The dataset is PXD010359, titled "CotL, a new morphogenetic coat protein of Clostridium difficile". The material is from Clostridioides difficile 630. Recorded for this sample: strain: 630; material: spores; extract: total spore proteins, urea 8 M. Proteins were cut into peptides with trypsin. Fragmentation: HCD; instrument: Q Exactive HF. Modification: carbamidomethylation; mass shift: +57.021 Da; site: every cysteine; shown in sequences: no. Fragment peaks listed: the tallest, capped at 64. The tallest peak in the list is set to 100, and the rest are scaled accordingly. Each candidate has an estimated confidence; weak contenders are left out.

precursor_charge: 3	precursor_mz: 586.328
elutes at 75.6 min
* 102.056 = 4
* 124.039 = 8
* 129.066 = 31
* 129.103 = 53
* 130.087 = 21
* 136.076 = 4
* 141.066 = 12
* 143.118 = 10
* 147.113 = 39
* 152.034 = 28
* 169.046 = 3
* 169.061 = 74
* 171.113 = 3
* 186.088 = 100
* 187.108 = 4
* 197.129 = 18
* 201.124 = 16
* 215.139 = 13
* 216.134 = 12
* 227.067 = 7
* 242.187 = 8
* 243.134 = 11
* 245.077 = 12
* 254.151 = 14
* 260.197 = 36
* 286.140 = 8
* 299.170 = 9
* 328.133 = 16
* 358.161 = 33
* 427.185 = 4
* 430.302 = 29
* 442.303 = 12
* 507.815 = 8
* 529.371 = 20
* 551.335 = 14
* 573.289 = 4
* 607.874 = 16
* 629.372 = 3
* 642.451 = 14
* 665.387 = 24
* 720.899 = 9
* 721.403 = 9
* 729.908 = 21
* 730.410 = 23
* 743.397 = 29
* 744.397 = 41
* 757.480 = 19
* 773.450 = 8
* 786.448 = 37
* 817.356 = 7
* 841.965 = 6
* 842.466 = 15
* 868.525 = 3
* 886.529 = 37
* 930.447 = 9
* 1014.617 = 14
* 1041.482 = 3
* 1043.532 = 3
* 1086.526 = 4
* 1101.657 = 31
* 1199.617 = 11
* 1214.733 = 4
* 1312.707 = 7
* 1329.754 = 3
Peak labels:
y1 147.11
y2 260.20
y4 430.30
y5 529.37
y6 642.45
y7 757.48
y8 886.53
y9 1014.62
y9^2 507.82
y10 1101.66
y10^2 551.34
y11 1214.73
y11^2 607.87
y12 1329.75
y12^2 665.39
y13^2 729.91
y14^2 786.45
b2 186.09
b3 299.17
y1-H2O 129.10
y1-NH3 130.09
y2-H2O 242.19
y8-H2O 868.53
y13-H2O^2 720.90
y13-NH3^2 721.40
y15-NH3^2 841.97
b2-NH3 169.06
int. GI-CO 143.12
int. GI 171.11
int. LS 201.12
int. LE-CO 215.14
int. SK 216.13
int. ED-H2O 227.07
int. LE 243.13
int. ED 245.08
int. LED 358.16
imm. E 102.06
y13^2+i 730.41
Best candidate: GQLEDLSKEDIVGIIK (99%)
Mods: none; Cleavages seen: 13 of 15; Precursor neutral mass: 1755.962 Da